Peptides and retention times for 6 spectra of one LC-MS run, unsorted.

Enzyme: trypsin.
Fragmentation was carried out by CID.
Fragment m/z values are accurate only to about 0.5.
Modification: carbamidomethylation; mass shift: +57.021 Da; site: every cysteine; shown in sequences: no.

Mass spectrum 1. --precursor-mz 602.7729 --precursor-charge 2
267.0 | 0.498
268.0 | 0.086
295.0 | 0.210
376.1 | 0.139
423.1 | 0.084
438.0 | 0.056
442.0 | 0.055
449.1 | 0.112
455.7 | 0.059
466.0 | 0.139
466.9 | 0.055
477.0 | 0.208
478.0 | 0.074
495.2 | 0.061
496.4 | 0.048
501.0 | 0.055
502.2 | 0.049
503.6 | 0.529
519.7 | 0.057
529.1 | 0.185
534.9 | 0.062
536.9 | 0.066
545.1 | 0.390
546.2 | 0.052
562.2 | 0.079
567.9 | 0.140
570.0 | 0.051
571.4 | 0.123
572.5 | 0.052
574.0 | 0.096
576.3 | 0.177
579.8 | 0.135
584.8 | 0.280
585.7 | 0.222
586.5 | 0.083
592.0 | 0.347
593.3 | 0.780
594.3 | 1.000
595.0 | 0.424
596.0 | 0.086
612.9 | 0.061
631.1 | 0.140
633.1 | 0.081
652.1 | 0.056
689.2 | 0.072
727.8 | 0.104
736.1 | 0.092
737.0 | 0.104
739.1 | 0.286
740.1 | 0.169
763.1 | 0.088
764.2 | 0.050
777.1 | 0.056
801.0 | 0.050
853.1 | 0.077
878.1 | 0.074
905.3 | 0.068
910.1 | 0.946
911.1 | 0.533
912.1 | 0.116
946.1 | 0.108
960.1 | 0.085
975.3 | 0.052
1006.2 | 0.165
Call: FFGNFDTSNR 0.99
Ions assigned:
- 267.0: a2
- 295.0: b2
- 376.1: y3
- 438.0: a4
- 449.1: b4-NH3
- 455.7: y8++
- 466.0: b4
- 466.9: b4 iso1
- 477.0: y4
- 478.0: y4 iso1
- 529.1: y9++
- 592.0: y5
- 593.3: p-H2O++
- 595.0: b5-H2O
- 739.1: y6
- 740.1: y6 iso1
- 910.1: y8
- 911.1: y8 iso1
Retention time: 45.4 min

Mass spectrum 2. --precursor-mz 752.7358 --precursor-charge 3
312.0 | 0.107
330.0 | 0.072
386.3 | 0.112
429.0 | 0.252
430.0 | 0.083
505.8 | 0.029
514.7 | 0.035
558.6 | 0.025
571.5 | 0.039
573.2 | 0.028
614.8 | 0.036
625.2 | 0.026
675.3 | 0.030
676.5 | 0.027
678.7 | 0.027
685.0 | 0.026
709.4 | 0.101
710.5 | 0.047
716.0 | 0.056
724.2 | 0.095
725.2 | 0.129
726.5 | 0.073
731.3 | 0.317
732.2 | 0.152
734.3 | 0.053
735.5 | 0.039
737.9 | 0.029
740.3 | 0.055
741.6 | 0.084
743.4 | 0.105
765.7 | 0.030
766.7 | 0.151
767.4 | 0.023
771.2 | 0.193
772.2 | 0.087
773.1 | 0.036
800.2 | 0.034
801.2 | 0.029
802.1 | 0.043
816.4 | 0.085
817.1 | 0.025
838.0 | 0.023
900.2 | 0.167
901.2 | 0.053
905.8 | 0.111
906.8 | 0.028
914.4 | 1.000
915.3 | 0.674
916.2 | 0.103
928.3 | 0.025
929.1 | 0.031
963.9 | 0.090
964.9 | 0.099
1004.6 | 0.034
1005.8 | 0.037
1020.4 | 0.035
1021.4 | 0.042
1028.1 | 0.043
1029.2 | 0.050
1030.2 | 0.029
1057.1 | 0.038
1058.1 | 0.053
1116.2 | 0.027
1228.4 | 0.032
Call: DTIVPVVNNYLQEPTDLVAR 0.99
Ions assigned:
- 312.0: b3-H2O
- 330.0: b3
- 386.3: y7++
- 429.0: b4
- 430.0: b4 iso1
- 514.7: y9++
- 573.2: y5
- 614.8: b11++
- 625.2: b6
- 678.7: b12++
- 709.4: y12++
- 724.2: b7
- 743.4: b13++
- 766.7: y13++
- 771.2: y7
- 772.2: y7 iso1
- 816.4: y14++
- 900.2: y8
- 901.2: y8 iso1
- 905.8: y16-NH3++ or y16-H2O++
- 914.4: y16++
- 963.9: y17++
- 1005.8: b18++
- 1020.4: y18++
- 1228.4: b11
Retention time: 75.9 min

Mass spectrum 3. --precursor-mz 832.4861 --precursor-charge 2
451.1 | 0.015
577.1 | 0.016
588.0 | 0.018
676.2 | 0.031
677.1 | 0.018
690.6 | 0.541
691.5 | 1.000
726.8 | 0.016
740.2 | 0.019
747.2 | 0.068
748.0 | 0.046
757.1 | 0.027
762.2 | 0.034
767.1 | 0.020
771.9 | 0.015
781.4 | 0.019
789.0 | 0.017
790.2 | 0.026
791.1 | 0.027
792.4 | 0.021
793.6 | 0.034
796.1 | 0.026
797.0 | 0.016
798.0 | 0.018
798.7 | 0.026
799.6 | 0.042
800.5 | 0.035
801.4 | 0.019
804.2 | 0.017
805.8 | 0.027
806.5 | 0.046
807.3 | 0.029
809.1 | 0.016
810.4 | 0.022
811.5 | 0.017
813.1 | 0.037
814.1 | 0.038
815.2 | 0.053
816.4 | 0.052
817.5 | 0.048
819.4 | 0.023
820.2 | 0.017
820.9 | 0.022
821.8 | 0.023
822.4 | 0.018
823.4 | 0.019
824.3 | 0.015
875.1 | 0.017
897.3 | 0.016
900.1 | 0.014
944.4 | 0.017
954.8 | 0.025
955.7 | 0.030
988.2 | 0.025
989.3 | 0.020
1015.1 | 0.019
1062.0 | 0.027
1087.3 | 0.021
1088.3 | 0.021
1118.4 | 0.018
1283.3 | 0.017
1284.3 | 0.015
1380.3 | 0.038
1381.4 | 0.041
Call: GLLPPVVITQELQEK 0.95
Ions assigned:
- 690.6: y12++
Retention time: 70.6 min

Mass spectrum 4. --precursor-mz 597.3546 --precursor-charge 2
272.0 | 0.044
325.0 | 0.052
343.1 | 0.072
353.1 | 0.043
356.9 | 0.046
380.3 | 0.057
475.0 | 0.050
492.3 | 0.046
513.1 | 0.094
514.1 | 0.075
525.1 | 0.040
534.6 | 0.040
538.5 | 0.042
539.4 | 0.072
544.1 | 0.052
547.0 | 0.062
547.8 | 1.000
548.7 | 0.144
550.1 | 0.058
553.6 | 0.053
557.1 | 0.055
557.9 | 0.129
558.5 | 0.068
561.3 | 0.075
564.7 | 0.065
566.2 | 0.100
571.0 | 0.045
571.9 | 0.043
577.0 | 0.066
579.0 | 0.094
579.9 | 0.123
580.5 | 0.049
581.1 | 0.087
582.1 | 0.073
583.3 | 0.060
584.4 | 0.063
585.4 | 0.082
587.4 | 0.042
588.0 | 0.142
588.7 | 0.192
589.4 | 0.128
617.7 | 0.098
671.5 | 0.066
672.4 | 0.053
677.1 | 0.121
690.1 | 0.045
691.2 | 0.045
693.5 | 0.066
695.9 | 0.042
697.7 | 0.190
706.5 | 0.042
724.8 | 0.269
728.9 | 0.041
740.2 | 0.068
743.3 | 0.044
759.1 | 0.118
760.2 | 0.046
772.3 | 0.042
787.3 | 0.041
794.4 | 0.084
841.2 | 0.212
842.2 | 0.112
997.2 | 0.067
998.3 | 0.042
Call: VPGVTNLGLAPR 0.99
Ions assigned:
- 272.0: y2
- 343.1: y3
- 353.1: b4
- 513.1: y5
- 547.8: y11++
- 550.1: b6-H2O
- 588.0: p-H2O++
- 740.2: y7
- 841.2: y8
- 842.2: y8 iso1
Retention time: 47.4 min

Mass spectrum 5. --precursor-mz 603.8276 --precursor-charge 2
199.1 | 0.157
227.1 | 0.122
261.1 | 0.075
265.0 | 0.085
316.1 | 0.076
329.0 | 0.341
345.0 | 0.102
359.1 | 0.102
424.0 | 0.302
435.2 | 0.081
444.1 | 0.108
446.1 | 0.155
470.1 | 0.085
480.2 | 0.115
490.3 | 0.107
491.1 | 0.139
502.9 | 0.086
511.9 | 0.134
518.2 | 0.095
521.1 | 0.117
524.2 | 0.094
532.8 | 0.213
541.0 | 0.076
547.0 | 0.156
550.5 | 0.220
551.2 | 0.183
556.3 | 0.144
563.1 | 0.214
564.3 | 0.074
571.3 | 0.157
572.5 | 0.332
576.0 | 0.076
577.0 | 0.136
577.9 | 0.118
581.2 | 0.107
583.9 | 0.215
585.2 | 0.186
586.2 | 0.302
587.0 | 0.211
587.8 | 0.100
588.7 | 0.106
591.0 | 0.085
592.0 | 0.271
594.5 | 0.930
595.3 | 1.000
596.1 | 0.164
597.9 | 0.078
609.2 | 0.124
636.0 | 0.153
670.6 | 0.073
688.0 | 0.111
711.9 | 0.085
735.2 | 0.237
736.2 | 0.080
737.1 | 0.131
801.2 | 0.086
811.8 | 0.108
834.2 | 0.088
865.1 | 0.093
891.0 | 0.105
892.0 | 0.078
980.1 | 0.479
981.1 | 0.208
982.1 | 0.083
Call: LIDQQYSAIR 0.99
Ions assigned:
- 199.1: a2
- 227.1: b2
- 359.1: y3
- 446.1: y4
- 470.1: b4
- 581.2: b5-NH3
- 595.3: p-H2O++
- 609.2: y5
- 980.1: y8
- 981.1: y8 iso1
Retention time: 36.9 min

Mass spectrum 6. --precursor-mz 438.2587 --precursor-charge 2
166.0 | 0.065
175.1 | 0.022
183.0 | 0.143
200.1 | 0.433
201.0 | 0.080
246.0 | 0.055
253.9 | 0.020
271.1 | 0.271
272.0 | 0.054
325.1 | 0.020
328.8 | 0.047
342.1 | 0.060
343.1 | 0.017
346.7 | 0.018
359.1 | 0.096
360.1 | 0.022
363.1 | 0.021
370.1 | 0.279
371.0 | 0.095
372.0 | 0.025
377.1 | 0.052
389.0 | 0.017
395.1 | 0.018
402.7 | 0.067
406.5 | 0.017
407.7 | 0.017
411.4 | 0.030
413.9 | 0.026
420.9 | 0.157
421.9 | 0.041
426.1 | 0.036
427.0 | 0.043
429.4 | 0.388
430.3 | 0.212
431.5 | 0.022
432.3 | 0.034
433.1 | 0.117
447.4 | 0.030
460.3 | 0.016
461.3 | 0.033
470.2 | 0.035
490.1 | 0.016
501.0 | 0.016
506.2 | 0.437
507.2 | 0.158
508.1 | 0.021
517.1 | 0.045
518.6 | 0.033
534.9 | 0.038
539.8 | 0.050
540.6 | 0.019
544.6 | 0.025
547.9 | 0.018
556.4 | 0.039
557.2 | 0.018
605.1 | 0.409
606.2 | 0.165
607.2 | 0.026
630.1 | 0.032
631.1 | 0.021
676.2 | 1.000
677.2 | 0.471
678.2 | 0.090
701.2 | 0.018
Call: AQAVFLAR 0.99
Ions assigned:
- 175.1: y1
- 183.0: b2-NH3
- 200.1: b2
- 246.0: y2
- 253.9: b3-NH3
- 271.1: b3
- 359.1: y3
- 360.1: y3 iso1
- 370.1: b4
- 371.0: b4 iso1
- 429.4: p-H2O++
- 506.2: y4
- 507.2: y4 iso1
- 517.1: b5
- 605.1: y5
- 606.2: y5 iso1
- 676.2: y6
- 677.2: y6 iso1
Retention time: 33.8 min